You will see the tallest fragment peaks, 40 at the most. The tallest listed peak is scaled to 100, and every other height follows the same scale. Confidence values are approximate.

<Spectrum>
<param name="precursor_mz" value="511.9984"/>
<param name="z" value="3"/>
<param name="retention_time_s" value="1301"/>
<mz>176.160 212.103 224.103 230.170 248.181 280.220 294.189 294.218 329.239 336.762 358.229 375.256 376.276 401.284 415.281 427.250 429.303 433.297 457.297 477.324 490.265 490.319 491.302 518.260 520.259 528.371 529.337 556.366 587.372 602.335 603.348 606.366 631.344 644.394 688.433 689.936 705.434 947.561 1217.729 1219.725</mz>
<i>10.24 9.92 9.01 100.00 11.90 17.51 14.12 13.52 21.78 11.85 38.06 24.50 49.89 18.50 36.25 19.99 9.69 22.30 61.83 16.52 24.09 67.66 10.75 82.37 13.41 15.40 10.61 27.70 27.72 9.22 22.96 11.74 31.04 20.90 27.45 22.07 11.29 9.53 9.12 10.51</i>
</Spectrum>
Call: (+229.16)-K(+229.16)IEVETK(+229.16)
Conf.: very strong, 99%
Chemical formula: C61[13C]12H127N12[15N]3O19 | Bonds covered: 5 of 6 | Source protein: Activating signal cointegrator 1 complex subunit 1 (Ascc1, G3V619) | Protein positions: 169-175 | Species: Rattus norvegicus | Precursor neutral mass: 1532.973 Da | Residues whose order the peaks leave open: I2-E3
Peaks accounted for: 230.170 -> intact tag, 294.218 -> b1^2, 376.276 -> y1, 415.281 -> b3^2, 477.324 -> y2, 529.337 -> b5^2, 606.366 -> y3, 705.434 -> y4, 947.561 -> y6

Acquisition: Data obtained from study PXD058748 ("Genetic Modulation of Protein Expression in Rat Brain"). Biological source: Rattus norvegicus. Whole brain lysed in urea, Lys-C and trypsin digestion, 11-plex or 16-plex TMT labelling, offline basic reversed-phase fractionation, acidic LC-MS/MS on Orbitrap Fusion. Experimental condition: material: whole brain. Enzyme used for proteolysis: trypsin. Fragment spectra were generated by HCD and measured on Orbitrap Fusion.